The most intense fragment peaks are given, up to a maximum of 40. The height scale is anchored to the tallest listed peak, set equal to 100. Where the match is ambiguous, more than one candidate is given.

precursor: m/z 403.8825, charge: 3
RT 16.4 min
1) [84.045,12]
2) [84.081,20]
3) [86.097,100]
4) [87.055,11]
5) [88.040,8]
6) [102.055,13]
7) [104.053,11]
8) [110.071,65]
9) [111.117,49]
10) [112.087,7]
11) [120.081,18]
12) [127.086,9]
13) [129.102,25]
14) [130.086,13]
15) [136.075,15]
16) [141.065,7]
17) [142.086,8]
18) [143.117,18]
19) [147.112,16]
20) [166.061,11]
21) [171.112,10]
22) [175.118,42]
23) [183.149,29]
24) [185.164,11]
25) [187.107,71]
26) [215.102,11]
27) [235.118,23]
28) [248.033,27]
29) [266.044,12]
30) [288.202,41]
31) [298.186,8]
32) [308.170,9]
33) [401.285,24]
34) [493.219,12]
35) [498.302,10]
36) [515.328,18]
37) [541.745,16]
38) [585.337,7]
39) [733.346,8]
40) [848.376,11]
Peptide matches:
* GLHNEGSNLLR - very strong
Modifications: none
Precursor mass error: -0.4 ppm
Bonds covered: 6 of 10
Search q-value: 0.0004
Species: Caulobacter vibrioides
Residues whose order the peaks leave open: G1-L2, N4-S7
Interpreted peaks: y1 175.118, y2 288.202, y3 401.285, y4 515.328, b2 171.112, b3 308.170, y4-NH3 498.302, y5-NH3 585.337, a2 143.117, immonium E-H2O 84.045, immonium L/I 86.097, immonium N 87.055, immonium E 102.055, immonium H 110.071, immonium R-NH3 112.087

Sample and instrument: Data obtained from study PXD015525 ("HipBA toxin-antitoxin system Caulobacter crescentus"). Taxon: Caulobacter vibrioides NA1000. Sample details: strain: NA1000; material: cells; genotype: wild type; time: exponential phase; medium: PYE; extract: SCX fraction, IMAC phosphopeptide enrichment. Peptides were generated by digestion with trypsin. Instrument: Q Exactive; fragmentation: HCD.